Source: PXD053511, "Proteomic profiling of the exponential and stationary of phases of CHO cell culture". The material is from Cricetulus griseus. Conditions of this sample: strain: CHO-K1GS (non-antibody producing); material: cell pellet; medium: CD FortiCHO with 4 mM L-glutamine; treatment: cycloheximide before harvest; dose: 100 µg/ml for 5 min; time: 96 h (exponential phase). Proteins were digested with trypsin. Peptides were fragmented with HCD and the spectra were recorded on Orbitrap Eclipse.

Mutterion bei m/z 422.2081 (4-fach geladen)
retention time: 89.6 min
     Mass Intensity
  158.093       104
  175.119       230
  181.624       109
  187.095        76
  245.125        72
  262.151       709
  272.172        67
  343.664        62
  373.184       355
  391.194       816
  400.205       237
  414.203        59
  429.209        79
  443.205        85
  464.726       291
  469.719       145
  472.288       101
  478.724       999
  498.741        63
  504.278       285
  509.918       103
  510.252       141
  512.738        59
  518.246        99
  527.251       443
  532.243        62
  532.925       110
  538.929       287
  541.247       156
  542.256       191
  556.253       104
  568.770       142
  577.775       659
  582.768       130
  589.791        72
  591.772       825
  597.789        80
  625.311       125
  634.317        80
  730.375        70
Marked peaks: y(1) (175.119); y(2) (262.151); y(3) (391.194); y(4) (504.278); y(6) (730.375); y(9)²⁺ (541.247); y(10)²⁺ (597.789); y(1)-NH3 (158.093); y(2)-NH3 (245.125); y(3)-H2O (373.184); y(3)-H2O²⁺ (187.095); y(9)-H2O²⁺ (532.243)
Putative peptide: ASSFVLALEPELESR with a calcium ion in place of two protons (+37.947 Da); the site is not settled [fairly high]